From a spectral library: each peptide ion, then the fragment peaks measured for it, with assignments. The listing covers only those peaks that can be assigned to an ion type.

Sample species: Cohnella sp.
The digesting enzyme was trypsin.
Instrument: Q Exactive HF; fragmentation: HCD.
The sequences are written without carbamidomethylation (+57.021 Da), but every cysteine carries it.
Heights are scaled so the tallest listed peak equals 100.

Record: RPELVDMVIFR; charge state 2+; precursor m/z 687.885
    102.055/19 [Imm-E]
    112.087/12 [Imm-R-17]
    120.081/73 [Imm-F]
    157.109/26 [y1-18]
    175.119/68 [y1]
    305.162/18 [y2-17]
    665.380/55 [y5]
    678.880/52 [precursor-18(2+)]
    679.373/100 [precursor-17(2+)]
    710.388/42 [b6]
    940.494/19 [b8]
    992.548/14 [y8]
    1053.575/12 [b9]
    1200.641/11 [b10]
    1218.662/25 [y10]
How sure: 0.99

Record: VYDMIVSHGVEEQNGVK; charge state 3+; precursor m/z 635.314
    110.072/9 [Imm-H]
    129.103/22 [y1-18]
    136.076/100 [Imm-Y]
    147.113/26 [y1]
    235.145/82 [a2]
    246.181/17 [y2]
    247.076/12 [int(DM)]
    263.140/20 [b2]
    360.158/15 [b3-18]
    378.166/20 [b3]
    548.775/17 [y10(2+)]
    592.290/15 [y11(2+)]
    641.823/17 [y12(2+)]
    698.366/16 [y13(2+)]
    763.891/19 [y14(2+)]
    821.400/61 [y15(2+)]
    902.933/20 [y16(2+)]
    903.432/29 [y16(2+) isotope]
    959.479/23 [y9]
    1096.543/9 [y10]
    1183.575/17 [y11]
How sure: 0.99